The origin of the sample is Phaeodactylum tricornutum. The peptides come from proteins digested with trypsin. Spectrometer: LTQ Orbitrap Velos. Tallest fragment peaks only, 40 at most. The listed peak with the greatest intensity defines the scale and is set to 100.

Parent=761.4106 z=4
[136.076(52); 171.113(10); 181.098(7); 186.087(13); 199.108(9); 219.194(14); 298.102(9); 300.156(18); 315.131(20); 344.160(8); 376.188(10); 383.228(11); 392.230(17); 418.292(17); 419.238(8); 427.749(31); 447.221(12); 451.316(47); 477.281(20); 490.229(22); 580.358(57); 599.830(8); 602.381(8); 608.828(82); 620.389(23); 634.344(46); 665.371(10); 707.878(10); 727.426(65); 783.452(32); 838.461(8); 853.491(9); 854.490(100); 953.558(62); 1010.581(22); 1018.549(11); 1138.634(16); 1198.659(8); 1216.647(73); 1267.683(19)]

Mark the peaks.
{"854.490": "b5+", "608.828": "y7++", "1216.647": "y7+", "727.426": "y3+", "953.558": "b6+", "580.358": "y2+", "136.076": "immonium Y", "451.316": "y1+", "783.452": "b4+", "620.389": "b3+", "1010.581": "b7+", "490.229": "internal PTYQ", "315.131": "internal GQE", "1267.683": "b9+", "300.156": "internal LDA", "418.292": "b1+", "1138.634": "b8+", "186.087": "internal GQ", "447.221": "internal FLDA", "1018.549": "y5+", "383.228": "internal ALPT", "665.371": "y8++", "376.188": "internal FLD", "171.113": "internal AV", "199.108": "internal PT", "838.461": "y4-NH3+", "419.238": "y4-H2O++", "602.381": "b3-H2O+", "181.098": "internal PT-H2O"}

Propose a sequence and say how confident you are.
[+304.2054]-LTTYAVGQEFLDALPTYQFEK[+304.2054]
ID confidence: 99%

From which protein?
Protein arginine methyltransferase NDUFAF7 (PTTT1_LOCUS20675, A0A8J9X333), residues 148 to 168.

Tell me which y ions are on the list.
y1, y2, y3, y5, y7 and y8.

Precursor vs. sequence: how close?
The computed m/z is 761.4126; the error is therefore -2.6 ppm.